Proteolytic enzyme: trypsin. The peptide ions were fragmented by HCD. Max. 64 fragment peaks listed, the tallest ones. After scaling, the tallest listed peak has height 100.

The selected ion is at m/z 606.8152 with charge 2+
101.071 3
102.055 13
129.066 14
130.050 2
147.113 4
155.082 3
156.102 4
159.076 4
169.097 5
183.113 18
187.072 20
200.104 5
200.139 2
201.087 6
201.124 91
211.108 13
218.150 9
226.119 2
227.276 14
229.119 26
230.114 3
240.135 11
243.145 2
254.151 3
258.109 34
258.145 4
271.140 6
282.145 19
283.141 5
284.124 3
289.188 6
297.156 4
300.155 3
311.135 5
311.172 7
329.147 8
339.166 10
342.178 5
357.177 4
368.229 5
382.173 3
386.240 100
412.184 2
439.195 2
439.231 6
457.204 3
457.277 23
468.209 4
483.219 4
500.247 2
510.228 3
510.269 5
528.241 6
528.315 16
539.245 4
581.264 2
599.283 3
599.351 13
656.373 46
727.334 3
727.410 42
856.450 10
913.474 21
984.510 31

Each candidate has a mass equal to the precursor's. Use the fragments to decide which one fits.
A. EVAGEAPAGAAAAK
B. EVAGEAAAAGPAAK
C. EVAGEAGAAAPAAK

Choice C, EVAGEAGAAAPAAK. Looking at matched b and y ions, we get 11 for A, 12 for B and 15 for C.

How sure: 0.99
Explained peaks:
147.113: y1
218.150: y2
289.188: y3
386.240: y4
457.277: y5
528.315: y6
599.351: y7
656.373: y8
727.410: y9
856.450: y10
913.474: y11
984.510: y12
229.119: b2
300.155: b3
357.177: b4
200.139: y2-H2O
368.229: y4-H2O
211.108: b2-H2O
282.145: b3-H2O
339.166: b4-H2O
468.209: b5-H2O
539.245: b6-H2O
102.055: a1
201.124: a2
101.071: internal AG-CO
129.066: internal AG
159.076: internal GE-CO
169.097: internal AP
187.072: internal GE
200.104: internal AGA
201.087: internal EA
240.135: internal AAP
258.109: internal AGE
271.140: internal AGAA
311.172: internal AAAP
329.147: internal AGEA